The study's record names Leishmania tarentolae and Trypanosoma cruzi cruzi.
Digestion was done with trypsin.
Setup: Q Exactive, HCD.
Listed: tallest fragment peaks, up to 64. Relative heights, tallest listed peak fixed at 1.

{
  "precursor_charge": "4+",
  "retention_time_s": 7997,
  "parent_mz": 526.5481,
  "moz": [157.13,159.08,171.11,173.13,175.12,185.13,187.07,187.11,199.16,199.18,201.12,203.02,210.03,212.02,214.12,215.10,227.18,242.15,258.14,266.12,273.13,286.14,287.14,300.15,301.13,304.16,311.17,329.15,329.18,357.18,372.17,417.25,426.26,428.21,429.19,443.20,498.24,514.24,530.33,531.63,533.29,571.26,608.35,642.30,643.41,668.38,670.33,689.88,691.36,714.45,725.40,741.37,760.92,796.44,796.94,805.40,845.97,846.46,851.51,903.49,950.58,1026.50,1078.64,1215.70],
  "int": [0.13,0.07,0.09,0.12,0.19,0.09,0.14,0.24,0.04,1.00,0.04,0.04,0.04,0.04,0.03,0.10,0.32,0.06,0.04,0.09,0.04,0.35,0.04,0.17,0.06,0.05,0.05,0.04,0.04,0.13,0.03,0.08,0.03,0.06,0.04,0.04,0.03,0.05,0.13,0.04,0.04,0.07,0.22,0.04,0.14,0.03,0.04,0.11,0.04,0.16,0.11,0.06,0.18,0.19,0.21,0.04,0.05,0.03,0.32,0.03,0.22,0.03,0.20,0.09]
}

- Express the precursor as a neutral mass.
  2102.163 Da, calculated as (m/z − 1.00728) × 4.

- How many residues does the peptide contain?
  It contains 19 residues.

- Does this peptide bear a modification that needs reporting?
  None to report.

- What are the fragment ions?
  175.12 y_1 +R
304.16 y_2 +E
417.25 y_3 +L
530.33 y_4 +L
643.41 y_5 +I
714.45 y_6 +A
851.51 y_7 +H
426.26 y_7^2+
950.58 y_8 +V
1078.64 y_9 +Q
1215.70 y_10 +H
608.35 y_10^2+
689.88 y_11^2+ +Y
760.92 y_13^2+ +AA
796.44 y_14^2+ +A
845.97 y_15^2+ +V
903.49 y_16^2+ +D
227.18 b_2 +LL
287.14 y_2-NH3
199.18 a_2
157.13 int LA-CO
159.08 int AD-CO
171.11 int VA
185.13 int LA
187.07 int AD
187.11 int DV-CO
214.12 int AAA
215.10 int DV
242.15 int VAA
266.12 int HQ
273.13 int YH-CO
286.14 int ADV
300.15 int LAD
301.13 int YH
357.18 int ADVA
372.17 int AYH
429.19 int YHQ
443.20 int AAYH
796.94 y_14^2+ 13C

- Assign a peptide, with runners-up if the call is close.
  LLADVAAAYHQVHAILLER
Confidence: 0.99

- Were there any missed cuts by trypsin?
  None present.

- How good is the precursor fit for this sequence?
  Computed m/z 526.5482, giving -0.2 ppm error.

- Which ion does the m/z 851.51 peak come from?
  The peak at m/z 851.51 comes from y_7, that is, the last 7 residues (HAILLER), charge 1+.